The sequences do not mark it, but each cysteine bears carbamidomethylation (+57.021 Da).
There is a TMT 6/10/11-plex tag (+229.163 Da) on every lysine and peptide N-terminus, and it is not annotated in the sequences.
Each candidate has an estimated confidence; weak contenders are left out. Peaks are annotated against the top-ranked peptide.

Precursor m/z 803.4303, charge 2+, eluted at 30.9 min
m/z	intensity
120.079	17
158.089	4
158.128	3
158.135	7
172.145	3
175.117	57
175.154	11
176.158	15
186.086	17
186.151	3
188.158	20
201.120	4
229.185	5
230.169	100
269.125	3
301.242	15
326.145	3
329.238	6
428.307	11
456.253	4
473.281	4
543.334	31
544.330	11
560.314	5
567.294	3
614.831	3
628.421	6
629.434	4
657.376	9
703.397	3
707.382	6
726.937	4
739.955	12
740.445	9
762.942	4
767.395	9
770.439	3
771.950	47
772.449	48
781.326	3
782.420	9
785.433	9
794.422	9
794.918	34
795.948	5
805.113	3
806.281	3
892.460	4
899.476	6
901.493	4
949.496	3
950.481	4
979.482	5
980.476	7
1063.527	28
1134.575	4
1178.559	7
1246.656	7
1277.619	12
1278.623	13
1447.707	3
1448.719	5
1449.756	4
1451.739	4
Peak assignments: 175.12: y1 +R | 473.28: y4 +LGQ | 560.31: y5 +S | 707.38: y6 +F | 892.46: y8 +AN | 1063.53: y10 +NG | 1178.56: y11 +D | 1277.62: y12 +V | 329.24: b1 +V | 428.31: b2 +V | 543.33: b3 +D | 657.38: b4 +N | 785.43: b6 +GA | 899.48: b7 +N | 1246.66: b10 +FSL | 158.09: y1-NH3 | 456.25: y4-NH3 | 301.24: a1 | 794.42: precursor-H2O++ | 794.92: precursor-NH3++ | 120.08: immonium F | 230.17: tag ion | 1278.62: y12 isotope
Candidate: VVDNGANFSLGQR
Confidence: 99%
Modifications: only the fixed ones
Elemental formula: C66[13C]4H113N20[15N]O22
Monoisotopic mass: 1604.8474 Da
Error: -0.8 ppm
Explained intensity: 55%
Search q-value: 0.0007
Protein match: ABC transporter, multidrug resistance associated protein (HaLaN_19807, A0A699ZUG8)
Neutral mass: 1604.846 Da
Order taken from the database: G11-Q12
Probable co-eluting peptide: LIATPDM(ox)M(ox)PK, charge 2, m/z 803.95; its peaks: 628.42: b4 | 767.40: y4 | 979.48: y6 | 1134.58: b8

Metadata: Experimental condition: organism: Haematococcus pluvialis; material: extracellular vesicles from culture medium; treatment: high light (350 µmol/m2/s) and sodium acetate (45 mM) stress; extract: exosome protein extraction kit, tryptic peptides; method: TMT labelling, HPLC fractionation, LC-MS/MS. Protease for the digest: trypsin.